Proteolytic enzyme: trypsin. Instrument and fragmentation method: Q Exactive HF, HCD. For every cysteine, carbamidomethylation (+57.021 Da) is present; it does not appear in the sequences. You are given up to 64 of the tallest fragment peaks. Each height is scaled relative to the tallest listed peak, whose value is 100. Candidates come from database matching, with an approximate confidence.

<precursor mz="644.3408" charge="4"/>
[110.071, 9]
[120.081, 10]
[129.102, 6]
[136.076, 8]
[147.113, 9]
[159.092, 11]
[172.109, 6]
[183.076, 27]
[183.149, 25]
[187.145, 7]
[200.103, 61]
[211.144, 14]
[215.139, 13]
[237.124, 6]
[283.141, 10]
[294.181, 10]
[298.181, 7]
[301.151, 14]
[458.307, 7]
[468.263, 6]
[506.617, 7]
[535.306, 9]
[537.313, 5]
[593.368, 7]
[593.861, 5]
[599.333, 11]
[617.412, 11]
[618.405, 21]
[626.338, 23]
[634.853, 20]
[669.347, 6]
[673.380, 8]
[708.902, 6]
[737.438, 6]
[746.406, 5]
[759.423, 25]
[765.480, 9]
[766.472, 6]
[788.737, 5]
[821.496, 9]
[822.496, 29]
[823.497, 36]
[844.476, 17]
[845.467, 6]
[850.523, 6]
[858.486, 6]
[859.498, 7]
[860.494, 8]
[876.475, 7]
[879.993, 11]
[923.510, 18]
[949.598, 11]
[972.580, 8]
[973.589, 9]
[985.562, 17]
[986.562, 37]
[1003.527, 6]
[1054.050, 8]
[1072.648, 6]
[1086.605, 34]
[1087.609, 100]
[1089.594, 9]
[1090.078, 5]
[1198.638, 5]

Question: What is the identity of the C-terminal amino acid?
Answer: Arginine (R).

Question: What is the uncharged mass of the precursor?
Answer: The value is 2573.334 Da, the product of (m/z − 1.00728) and 4.

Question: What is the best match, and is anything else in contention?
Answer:
#1 PLWATCSAGITACHVVLAAHLLGR (prob. 0.99)

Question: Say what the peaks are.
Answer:
- 458.307: y4
- 737.438: y7
- 850.523: y8
- 949.598: y9
- 593.368: y11(2+)
- 673.380: y12(2+)
- 708.902: y13(2+)
- 759.423: y14(2+)
- 506.617: y14(3+)
- 844.476: y16(2+)
- 879.993: y17(2+)
- 923.510: y18(2+)
- 1003.527: y19(2+)
- 669.347: y19(3+)
- 1054.050: y20(2+)
- 788.737: y22(3+)
- 211.144: b2
- 468.263: b4
- 183.149: a2
- 110.071: H immonium
- 159.092: W immonium

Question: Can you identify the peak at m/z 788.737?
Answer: The peak at m/z 788.737 is y22(3+): the last 22 residues (WATCSAGITACHVVLAAHLLGR), charge 3+.